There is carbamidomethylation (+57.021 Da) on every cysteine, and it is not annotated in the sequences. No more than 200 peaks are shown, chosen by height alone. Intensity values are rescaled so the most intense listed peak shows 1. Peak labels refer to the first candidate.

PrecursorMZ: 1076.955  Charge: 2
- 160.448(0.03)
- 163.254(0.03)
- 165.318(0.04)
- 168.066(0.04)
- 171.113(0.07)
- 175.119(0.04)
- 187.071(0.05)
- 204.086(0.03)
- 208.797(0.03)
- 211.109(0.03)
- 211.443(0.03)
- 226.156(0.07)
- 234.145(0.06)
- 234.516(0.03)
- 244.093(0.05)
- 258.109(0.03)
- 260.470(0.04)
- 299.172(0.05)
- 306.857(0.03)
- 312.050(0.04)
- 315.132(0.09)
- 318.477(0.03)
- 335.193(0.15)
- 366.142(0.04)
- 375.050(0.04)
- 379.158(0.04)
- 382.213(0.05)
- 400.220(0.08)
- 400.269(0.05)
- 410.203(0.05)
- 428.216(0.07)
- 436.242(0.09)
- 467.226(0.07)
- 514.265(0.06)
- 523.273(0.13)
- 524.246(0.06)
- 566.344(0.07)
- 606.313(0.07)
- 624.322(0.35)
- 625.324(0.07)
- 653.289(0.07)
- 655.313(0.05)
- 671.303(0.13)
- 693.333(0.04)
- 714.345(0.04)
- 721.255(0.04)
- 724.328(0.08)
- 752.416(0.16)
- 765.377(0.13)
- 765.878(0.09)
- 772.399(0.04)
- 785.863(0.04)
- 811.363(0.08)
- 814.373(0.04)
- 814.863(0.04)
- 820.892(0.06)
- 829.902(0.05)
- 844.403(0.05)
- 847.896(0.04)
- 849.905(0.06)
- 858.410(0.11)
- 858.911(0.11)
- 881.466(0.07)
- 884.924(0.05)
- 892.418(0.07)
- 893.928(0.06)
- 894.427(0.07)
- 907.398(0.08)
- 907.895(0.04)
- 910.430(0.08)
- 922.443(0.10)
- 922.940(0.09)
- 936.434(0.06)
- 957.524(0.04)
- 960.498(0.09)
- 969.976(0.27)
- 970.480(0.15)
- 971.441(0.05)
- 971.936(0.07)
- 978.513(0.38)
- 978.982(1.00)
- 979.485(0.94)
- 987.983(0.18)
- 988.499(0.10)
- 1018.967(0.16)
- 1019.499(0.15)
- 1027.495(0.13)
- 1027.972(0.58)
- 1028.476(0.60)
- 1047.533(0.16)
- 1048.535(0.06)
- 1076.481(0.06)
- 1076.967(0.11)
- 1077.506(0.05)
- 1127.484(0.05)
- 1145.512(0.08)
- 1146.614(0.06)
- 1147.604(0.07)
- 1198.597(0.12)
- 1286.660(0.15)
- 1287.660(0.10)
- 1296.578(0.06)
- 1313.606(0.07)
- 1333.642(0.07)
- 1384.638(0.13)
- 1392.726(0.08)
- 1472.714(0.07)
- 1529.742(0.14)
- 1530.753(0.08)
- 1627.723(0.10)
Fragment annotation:
234.145,y2 +SK
335.193,y3 +T
436.242,y4 +T
523.273,y5 +S
624.322,y6 +T
752.416,y7 +K
881.466,y8 +E
978.513,y9 +P
1145.512,y10 +S[+79.9663]
171.113,b2 +LG
299.172,b4 +AG
428.216,b5 +E
671.303,b8 +GGE
606.313,y6-H2O
960.498,y9-H2O
1047.533,y10-H3PO4
1146.614,y11-H3PO4
1313.606,y12-H3PO4
1384.638,y13-H3PO4
785.863,y15-H3PO4++
1627.723,y16-H3PO4
814.373,y16-H3PO4++
907.398,y18-H3PO4++
410.203,b5-H2O
467.226,b6-H2O
524.246,b7-H2O
653.289,b8-H2O
724.328,b9-H2O
811.363,b10-H3PO4
910.430,b11-H3PO4
400.220,a5
1027.972,parent-H3PO4++
1076.967,parent++
187.071,int(GE)
244.093,int(GEG)
258.109,int(AGE)
315.132,int(GAGE)
625.324,y6 13C
814.863,y16-H3PO4++ 13C
907.895,y18-H3PO4++ 13C
1028.476,parent-H3PO4++ 13C
1048.535,y10-H3PO4 13C
1147.604,y11-H3PO4 13C
Best hit: LGAGEGGEAS[+79.9663]VS[+79.9663]PEKTSTTSK
ID confidence: confident
Mods: phosphorylation on S10 and phosphorylation on S12
Share of listed intensity explained: 43%
Measured neutral mass: 2151.895 Da
Order not fixed by the main ion series: L1-G2, A3-G4, G6-E8, A9-V11, S20-K21

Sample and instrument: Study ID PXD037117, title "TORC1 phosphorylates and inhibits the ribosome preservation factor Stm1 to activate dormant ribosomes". Organisms in this study: Saccharomyces cerevisiae and Homo sapiens. Conditions of this sample: extract: phosphopeptides (Fe(III)-IMAC enrichment). Spectrometer: Orbitrap Fusion Lumos.